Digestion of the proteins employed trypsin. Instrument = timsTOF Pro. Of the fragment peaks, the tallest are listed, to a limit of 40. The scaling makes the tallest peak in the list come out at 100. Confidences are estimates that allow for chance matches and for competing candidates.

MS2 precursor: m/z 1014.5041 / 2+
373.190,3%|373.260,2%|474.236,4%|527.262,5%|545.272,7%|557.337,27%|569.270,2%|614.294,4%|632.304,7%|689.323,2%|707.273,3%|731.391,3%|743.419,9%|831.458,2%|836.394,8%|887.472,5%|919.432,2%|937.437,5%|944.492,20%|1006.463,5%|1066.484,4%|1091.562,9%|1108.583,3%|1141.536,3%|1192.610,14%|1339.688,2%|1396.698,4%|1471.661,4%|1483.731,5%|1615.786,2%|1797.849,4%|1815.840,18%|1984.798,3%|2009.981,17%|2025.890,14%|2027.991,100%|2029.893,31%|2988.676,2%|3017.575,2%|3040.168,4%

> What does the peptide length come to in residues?
The peptide is 19 residues long.

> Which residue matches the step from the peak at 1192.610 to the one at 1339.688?
Delta = 147.078; match: phenylalanine (F) (residue mass 147.068).

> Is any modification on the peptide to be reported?
Yes - carbamidomethylation on C3.

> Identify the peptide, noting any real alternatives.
{"LVC[Carbamidomethyl]TASGFTFGGSWPSVVR": 0.99}

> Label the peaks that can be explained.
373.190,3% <b3>|373.260,2% <?>|474.236,4% <b4>|527.262,5% <b5-H2O>|545.272,7% <b5>|557.337,27% <y5>|569.270,2% <?>|614.294,4% <b6-H2O>|632.304,7% <b6>|689.323,2% <b7>|707.273,3% <?>|731.391,3% <?>|743.419,9% <y6>|831.458,2% <?>|836.394,8% <b8>|887.472,5% <y8>|919.432,2% <b9-H2O>|937.437,5% <b9>|944.492,20% <y9>|1006.463,5% <?>|1066.484,4% <?>|1091.562,9% <y10>|1108.583,3% <?>|1141.536,3% <b11>|1192.610,14% <y11>|1339.688,2% <y12>|1396.698,4% <y13>|1471.661,4% <b14>|1483.731,5% <y14>|1615.786,2% <?>|1797.849,4% <y17-H2O>|1815.840,18% <y17>|1984.798,3% <?>|2009.981,17% <?>|2025.890,14% <?>|2027.991,100% <parent>|2029.893,31% <?>|2988.676,2% <?>|3017.575,2% <?>|3040.168,4% <?>

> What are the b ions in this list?
b3, b4, b5, b6, b7, b8, b9, b11 and b14.